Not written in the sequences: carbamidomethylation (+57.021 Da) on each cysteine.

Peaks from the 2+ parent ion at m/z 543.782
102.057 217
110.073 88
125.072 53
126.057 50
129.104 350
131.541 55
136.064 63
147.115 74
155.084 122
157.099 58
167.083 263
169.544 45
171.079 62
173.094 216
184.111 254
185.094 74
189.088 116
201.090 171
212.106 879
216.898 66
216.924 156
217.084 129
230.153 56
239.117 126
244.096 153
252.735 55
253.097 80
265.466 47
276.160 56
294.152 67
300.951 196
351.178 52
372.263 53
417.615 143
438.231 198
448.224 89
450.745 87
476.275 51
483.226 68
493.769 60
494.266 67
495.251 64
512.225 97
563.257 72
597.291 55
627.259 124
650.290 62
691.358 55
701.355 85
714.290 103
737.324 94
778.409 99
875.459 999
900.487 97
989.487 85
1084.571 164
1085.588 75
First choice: PNPSTNTVEK
P(correct): 99%
Other candidates: none in contention
Matched intensity: 45%
Protein: Aldehyde-alcohol dehydrogenase (adhE, A0AAW9JXB7)
Residues: 528-537
Organism: Carnobacterium maltaromaticum
Labelled peaks:
* 147.115 = y1
* 276.160 = y2
* 476.275 = y4
* 691.358 = y6
* 778.409 = y7
* 875.459 = y8
* 438.231 = y8 2+
* 989.487 = y9
* 495.251 = y9 2+
* 212.106 = b2
* 129.104 = y1-H2O
* 184.111 = a2
* 102.057 = E immonium

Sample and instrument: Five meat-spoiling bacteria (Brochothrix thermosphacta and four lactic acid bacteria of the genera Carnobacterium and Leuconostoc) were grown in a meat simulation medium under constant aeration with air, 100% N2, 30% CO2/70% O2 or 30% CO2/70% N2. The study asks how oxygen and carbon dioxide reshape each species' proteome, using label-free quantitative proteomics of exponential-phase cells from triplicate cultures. Recorded for this sample: material: bacterial cells; medium: meat simulation medium; time: exponential growth phase. Enzyme used for proteolysis: trypsin. The peptide ions were fragmented by HCD; the mass spectrometer was Q Exactive HF-X.